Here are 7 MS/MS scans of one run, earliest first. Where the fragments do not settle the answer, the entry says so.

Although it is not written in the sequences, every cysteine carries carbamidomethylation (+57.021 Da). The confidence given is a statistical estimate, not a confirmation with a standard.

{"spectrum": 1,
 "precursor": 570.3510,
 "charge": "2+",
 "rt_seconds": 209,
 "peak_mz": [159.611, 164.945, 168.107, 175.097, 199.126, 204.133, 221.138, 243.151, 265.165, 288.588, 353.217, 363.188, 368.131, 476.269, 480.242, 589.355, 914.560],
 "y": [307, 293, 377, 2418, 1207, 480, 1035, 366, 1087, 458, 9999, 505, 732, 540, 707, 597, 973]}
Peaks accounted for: y2 +GK at 204.13, b4 at 476.27, b5 +I at 589.36
Best candidate: AYLKIPHLGK
Match confidence: fairly high
Chemical formula: C55H90N14O12
Calculated mass: 1138.6863 Da
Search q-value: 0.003
Source protein: Outer membrane beta-barrel protein (EGW01_05085, A0A3N5D746)
Protein positions: 339-348
Observed mass: 1138.687 Da
Residues the ladder does not order: A1-K4, P6-L8, G9-K10

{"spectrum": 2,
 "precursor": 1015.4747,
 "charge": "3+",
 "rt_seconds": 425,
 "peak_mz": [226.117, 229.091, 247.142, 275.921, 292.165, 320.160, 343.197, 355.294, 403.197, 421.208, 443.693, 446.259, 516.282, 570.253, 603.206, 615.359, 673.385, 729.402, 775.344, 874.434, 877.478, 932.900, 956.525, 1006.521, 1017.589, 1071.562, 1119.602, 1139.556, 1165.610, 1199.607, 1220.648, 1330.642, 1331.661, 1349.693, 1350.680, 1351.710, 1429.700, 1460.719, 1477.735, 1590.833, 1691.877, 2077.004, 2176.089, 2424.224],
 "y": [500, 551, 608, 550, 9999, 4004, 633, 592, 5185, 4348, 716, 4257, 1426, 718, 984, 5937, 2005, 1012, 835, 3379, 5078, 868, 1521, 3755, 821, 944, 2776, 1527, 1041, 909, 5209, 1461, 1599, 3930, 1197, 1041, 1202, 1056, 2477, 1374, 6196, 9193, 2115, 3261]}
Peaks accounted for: -
Best candidate: unidentified
Observed mass: 3043.402 Da

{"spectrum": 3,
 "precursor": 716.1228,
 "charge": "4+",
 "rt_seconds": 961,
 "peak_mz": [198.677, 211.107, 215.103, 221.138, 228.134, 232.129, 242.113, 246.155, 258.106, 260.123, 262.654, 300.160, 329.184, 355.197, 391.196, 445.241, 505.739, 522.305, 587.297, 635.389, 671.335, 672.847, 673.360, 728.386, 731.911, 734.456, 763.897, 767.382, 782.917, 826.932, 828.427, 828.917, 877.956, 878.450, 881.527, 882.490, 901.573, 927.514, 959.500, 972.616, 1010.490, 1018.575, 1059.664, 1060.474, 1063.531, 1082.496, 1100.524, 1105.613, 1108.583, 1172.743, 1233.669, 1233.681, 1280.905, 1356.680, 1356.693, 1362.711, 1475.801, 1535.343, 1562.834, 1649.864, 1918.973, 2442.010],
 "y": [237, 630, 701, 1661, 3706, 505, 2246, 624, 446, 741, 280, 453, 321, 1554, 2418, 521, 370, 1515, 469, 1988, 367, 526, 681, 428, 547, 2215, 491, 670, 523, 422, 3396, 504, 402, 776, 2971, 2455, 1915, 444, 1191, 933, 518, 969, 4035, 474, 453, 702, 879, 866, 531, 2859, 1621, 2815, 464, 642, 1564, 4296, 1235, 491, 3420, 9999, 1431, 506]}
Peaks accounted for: y2 +AR at 246.16, y4 +YL at 522.31, y5 +I at 635.39, y6 +V at 734.46, y7 +F at 881.53, y8 +H at 1018.58, y9 +S at 1105.61, y11 +GA at 1233.67, y12 +E at 1362.71, y13 +L at 1475.80, y14 +S at 1562.83, y15 +S at 1649.86, y12-H2O 2+ at 672.85, b7-H2O at 767.38, b9-H2O at 1010.49, b9-H2O 2+ at 505.74, b10-NH3 at 1082.50, internal EGA at 258.11, internal LEG at 300.16, internal GAIS at 329.18, y12-H2O 2+ isotope at 673.36
Best candidate: EDLKPMAWGAISSLEGASHFVIYLAR
Match confidence: low
Close rivals: EDLKPMAWGALSSLEGASHFVIYLAR (low)
Leucine and isoleucine cannot be told apart here.
Observed mass: 2860.462 Da

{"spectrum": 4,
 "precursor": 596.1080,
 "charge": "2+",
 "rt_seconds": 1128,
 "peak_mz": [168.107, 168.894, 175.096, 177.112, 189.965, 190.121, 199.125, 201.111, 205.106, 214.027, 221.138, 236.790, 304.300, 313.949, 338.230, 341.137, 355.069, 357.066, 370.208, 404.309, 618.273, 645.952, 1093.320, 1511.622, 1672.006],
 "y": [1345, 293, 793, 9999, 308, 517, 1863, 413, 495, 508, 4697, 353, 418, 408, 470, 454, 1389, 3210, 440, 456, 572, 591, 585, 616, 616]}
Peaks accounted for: -
Best candidate: unidentified
Observed mass: 1190.201 Da

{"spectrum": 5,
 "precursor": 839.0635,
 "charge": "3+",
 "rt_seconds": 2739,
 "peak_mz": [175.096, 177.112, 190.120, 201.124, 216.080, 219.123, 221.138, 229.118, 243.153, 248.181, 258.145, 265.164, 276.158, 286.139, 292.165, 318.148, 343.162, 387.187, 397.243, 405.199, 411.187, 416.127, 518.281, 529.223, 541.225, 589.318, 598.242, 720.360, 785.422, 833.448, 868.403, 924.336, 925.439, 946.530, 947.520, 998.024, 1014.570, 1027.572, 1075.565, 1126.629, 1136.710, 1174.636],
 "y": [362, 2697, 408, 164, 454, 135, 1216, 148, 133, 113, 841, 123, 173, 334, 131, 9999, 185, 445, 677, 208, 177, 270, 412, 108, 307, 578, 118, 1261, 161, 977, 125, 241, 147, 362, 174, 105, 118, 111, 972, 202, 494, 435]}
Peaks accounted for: y2 +EK at 276.16, b3 +ASV at 258.15, b9 at 947.52, b10 +Q at 1075.57, y10-NH3 2+ at 541.23, y11-H2O 2+ at 598.24
Best candidate: ASVYDVLQAQNIDGLM[+15.9949]GNNGYEK
Match confidence: low
Observed mass: 2514.169 Da

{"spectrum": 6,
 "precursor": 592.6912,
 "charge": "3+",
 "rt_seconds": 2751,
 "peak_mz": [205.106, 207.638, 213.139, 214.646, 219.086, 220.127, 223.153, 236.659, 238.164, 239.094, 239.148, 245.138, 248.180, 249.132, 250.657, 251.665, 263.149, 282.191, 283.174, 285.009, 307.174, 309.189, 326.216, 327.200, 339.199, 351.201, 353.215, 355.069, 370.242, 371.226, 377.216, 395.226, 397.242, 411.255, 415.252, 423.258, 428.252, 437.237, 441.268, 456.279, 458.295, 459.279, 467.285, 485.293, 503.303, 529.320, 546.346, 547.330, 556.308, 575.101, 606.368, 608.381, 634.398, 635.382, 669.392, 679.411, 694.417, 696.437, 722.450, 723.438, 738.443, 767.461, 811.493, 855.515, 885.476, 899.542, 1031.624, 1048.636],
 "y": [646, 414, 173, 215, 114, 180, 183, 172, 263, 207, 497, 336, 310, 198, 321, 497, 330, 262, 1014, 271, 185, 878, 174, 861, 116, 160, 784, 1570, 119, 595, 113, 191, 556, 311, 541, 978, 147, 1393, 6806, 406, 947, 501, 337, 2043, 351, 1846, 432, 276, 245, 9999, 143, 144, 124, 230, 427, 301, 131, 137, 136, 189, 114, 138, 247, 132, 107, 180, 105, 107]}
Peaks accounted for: -
Best candidate: none found
Observed mass: 1775.052 Da

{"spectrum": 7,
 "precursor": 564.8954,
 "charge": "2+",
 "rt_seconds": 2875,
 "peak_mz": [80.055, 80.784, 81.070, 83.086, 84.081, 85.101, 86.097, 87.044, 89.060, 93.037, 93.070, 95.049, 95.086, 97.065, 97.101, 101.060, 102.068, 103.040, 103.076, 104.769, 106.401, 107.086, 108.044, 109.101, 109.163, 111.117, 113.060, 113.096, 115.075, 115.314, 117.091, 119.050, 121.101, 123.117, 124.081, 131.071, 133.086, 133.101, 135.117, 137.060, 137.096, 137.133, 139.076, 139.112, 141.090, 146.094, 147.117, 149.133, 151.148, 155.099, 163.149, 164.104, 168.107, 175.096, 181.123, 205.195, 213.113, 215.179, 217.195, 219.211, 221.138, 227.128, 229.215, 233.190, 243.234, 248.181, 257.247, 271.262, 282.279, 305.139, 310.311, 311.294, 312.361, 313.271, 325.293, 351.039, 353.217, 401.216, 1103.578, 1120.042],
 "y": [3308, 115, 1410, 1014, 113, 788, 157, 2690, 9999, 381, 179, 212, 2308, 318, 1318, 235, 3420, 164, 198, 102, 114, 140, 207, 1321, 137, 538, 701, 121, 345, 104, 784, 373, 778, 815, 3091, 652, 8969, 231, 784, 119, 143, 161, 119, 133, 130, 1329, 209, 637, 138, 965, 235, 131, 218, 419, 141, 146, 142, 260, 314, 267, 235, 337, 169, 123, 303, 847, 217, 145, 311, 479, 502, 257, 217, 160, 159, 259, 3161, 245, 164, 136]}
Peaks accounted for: -
Best candidate: no confident match
Observed mass: 1127.776 Da

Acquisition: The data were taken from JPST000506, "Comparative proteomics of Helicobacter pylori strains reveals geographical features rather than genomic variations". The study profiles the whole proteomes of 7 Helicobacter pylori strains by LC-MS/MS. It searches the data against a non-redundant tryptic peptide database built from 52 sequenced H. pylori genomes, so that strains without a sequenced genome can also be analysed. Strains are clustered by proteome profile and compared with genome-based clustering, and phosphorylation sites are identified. Recorded for this sample: organism: Helicobacter pylori. Enzyme used for proteolysis: trypsin.